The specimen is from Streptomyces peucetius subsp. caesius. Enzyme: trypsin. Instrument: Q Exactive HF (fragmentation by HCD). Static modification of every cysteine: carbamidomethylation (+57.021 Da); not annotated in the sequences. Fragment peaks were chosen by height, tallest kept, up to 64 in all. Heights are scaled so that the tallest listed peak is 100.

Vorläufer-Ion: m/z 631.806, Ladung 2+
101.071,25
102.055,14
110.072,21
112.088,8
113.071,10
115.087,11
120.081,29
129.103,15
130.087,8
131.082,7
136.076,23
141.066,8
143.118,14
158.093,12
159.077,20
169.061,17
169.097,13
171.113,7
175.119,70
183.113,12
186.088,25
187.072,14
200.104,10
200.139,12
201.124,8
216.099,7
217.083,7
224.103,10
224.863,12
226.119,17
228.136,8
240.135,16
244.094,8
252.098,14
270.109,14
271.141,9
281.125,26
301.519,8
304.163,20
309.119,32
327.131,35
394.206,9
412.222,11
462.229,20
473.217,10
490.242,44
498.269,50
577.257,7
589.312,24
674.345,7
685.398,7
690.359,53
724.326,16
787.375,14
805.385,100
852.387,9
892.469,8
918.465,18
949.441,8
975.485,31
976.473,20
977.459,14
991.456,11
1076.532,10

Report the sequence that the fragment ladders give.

The precursor m/z of 631.806 at charge 2+ translates to a neutral mass of 1261.597 Da.

y ladder (C-terminus first), start = water + proton (19.018):
y1 175.119: +156.101 = R
y2 304.163: +129.044 = E
y3 490.242: +186.079 = W
y4 589.312: +99.070 = V
y5 690.359: +101.047 = T
y6 805.385: +115.026 = D
y7 918.465: +113.080 = L/I
y8 975.485: +57.020 = G
y9 1076.532: +101.047 = T
Gap from the last y ion to MH+: 186.07 = a gap consistent with W, or A + D, or E + G

Together the steps give <186.07>TGLDTVWER, with each open stretch written as its mass. I and L are not distinguished.

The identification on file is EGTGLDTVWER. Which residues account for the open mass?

186.07: EG, 186.064 by calculation
The peptide's calculated mass is 1261.594 Da.

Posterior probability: 0.99
Explained peaks: y1 +R at 175.119, y2 +E at 304.163, y3 +W at 490.242, y4 +V at 589.312, y5 +T at 690.359, y6 +D at 805.385, y7 +L at 918.465, y8 +G at 975.485, y9 +T at 1076.532, b2 +EG at 187.072, y1-17 at 158.093, y3-17 at 473.217, y6-18 at 787.375, b2-18 at 169.061, b3-18 at 270.109, b4-18 at 327.131, a1 at 102.055, a2 at 159.077, GL-28 internal at 143.118, GL internal at 171.113, TV-18 internal at 183.113, TV internal at 201.124, GTG internal at 216.099, DT internal at 217.083, R-17 immonium at 112.088